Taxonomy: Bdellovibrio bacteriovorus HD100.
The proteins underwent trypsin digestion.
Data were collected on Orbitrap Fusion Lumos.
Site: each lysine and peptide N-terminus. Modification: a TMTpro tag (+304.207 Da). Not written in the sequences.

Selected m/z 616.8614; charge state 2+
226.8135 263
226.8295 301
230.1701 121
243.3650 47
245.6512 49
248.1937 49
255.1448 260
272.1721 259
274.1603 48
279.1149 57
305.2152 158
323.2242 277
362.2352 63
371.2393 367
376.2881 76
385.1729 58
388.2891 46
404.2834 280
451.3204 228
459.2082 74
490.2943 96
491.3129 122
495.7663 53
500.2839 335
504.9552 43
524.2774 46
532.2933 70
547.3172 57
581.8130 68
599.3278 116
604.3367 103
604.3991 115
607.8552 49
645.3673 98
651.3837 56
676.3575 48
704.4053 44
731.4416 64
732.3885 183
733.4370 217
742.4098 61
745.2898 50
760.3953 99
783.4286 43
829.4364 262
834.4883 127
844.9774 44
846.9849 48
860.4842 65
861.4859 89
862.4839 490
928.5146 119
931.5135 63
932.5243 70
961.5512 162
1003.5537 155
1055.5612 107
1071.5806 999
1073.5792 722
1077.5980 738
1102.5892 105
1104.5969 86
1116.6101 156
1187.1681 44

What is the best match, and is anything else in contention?
- VSIEEVPR (prob. 99%)

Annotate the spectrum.
y2-NH3 255.1448; y2 272.1721; whole tag 305.2152; y3 371.2393; a1 376.2881; b1 404.2834; int. SIEE 459.2082; b2 491.3129; y4 500.2839; b3 604.3991; precursor-H2O^2 607.8552; b4 733.4370; y6 742.4098; y7 829.4364; a5 834.4883; b5 862.4839; b6 961.5512

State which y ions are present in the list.
y2, y3, y4, y6 and y7.

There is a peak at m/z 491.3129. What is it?
The ion observed at m/z 491.3129 is b2. It represents the first 2 residues (VS), charge 1+.

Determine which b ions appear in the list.
b1, b2, b3, b4, b5 and b6.

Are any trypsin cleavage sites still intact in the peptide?
It has none.